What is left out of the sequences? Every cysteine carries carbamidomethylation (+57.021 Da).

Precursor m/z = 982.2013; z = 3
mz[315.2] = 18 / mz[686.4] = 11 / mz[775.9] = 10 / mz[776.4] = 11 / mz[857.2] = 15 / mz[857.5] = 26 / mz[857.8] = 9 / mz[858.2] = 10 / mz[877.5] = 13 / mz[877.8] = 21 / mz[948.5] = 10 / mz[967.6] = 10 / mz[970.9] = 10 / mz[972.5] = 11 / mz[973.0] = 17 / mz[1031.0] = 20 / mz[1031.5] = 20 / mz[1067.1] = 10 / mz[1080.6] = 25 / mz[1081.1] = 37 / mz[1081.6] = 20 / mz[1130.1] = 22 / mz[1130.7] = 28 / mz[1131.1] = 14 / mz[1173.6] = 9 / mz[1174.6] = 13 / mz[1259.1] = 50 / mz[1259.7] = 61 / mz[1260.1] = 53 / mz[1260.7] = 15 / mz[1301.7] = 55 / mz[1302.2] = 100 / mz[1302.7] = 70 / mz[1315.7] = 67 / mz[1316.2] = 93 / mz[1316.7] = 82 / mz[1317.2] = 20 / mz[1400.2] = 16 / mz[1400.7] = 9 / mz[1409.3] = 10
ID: IFDRETGEILYGRVPAGSVVVSGNLPAK (90%)
Formula: C132H214N36O40
Precursor mass error: +0.1 ppm
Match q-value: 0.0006
Stretches of unproven order: I1-D3, R4-E8, Y11-V19, G23-N24, P26-A27
Fragment assignments: {"315.2": "y3", "686.4": "y7", "775.9": "y16²⁺ or b13²⁺", "857.5": "y25³⁺", "877.8": "b25³⁺ or y18-NH3²⁺", "948.5": "b8", "972.5": "b18-H2O²⁺", "1031.5": "b19²⁺", "1081.1": "b20²⁺", "1130.1": "b21²⁺", "1173.6": "b22²⁺", "1174.6": "b10", "1259.7": "b24²⁺", "1316.2": "b25²⁺", "1400.2": "b27²⁺"}

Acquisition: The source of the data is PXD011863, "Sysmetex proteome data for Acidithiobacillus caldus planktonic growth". The sample comes from Acidithiobacillus caldus. Cleavage enzyme: trypsin. Instrument used: LTQ Orbitrap Elite. Low-resolution MS/MS; allow 0.5 m/z on fragment masses.